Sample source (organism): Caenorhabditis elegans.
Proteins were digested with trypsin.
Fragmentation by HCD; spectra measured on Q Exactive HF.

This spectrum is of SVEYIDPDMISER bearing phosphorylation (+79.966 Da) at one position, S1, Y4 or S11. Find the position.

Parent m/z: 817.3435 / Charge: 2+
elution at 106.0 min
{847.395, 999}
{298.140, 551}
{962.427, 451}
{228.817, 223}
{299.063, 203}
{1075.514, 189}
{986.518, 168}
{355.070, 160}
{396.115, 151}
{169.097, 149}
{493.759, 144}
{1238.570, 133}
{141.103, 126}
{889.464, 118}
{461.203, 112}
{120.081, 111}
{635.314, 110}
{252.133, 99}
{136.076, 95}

Localized to S1: S(+79.97)VEYIDPDMISER. The fragment evidence, b3 at 396.115 and y10 at 1238.570, agrees with S1 but not with Y4. Placement on S1 fits y7 at 847.395, y8 at 962.427 and y9 at 1075.514; placement on S11 does not.

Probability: 0.99
Marked peaks:
136.08: immonium Y
169.10: b2-H3PO4
298.14: b3-H3PO4
396.12: b3
461.20: b4-H3PO4
635.31: y5
847.40: y7
962.43: y8
1075.51: y9
1238.57: y10